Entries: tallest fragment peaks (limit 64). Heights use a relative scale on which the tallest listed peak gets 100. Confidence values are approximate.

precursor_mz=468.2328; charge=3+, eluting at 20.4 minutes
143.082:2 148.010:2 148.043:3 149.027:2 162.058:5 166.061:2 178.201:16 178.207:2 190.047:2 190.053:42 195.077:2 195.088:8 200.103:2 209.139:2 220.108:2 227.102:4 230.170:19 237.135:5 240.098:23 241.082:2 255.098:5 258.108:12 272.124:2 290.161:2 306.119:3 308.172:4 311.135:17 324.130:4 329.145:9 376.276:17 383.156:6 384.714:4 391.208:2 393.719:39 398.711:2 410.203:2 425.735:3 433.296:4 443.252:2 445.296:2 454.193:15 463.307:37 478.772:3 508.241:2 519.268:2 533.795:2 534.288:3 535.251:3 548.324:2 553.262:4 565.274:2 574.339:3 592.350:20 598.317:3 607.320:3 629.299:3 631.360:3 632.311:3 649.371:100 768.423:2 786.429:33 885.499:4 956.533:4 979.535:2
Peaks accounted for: y(1)+ +K[TMT6plex] at 376.276, y(2)+ +S at 463.307, y(3)+ +E at 592.350, y(4)+ +G at 649.371, y(5)+ +H at 786.429, y(5)++ at 393.719, y(6)+ +V at 885.499, y(6)++ at 443.252, y(7)+ +A at 956.533, y(7)++ at 478.772, y(9)++ +EQ at 607.320, b(1)+ +[Acetyl]-M[Oxidation] at 190.053, y(2)-H2O+ at 445.296, y(3)-H2O+ at 574.339, y(4)-H2O+ at 631.360, y(5)-H2O+ at 768.423, y(5)-H2O++ at 384.714, y(8)-H2O++ at 533.795, y(8)-NH3++ at 534.288, y(9)-H2O++ at 598.317, b(2)-CH4SO+ at 255.098, b(3)-CH4SO+ at 383.156, b(4)-CH4SO+ at 454.193, b(5)-CH4SO+ at 553.262, a(1)+ at 162.058, int. HG at 195.088, int. QA at 200.103, int. VH-CO at 209.139, int. VH at 237.135, int. EQ-H2O at 240.098, int. EQ at 258.108, int. HGE-H2O at 306.119, int. AVH at 308.172, int. EQA-H2O at 311.135, int. HGE at 324.130, int. EQA at 329.145, tag ion at 230.170
Peptide call: [Acetyl]-M[Oxidation]EQAVHGESK[TMT6plex]
Certainty: 0.99
Theoretical neutral mass: 1401.6761 Da
Share of listed intensity explained: 86%
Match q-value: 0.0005
From protein: Sterol-4-alpha-carboxylate 3-dehydrogenase, decarboxylating (Nsdhl, Q9R1J0)
Position in protein: 1-10
Species: Mus musculus

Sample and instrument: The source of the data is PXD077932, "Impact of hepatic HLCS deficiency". Sample species: Mus musculus. Recorded for this sample: run type: fraction series; material: liver; genotype: Hlcs floxed; time: 24 h fasted; tmt mix: eGFP-injected control and iCre-injected Hlcs liver knockout; fraction: 22. The protease used was trypsin. Tandem mass spectra were obtained on Orbitrap Fusion Lumos by means of HCD fragmentation.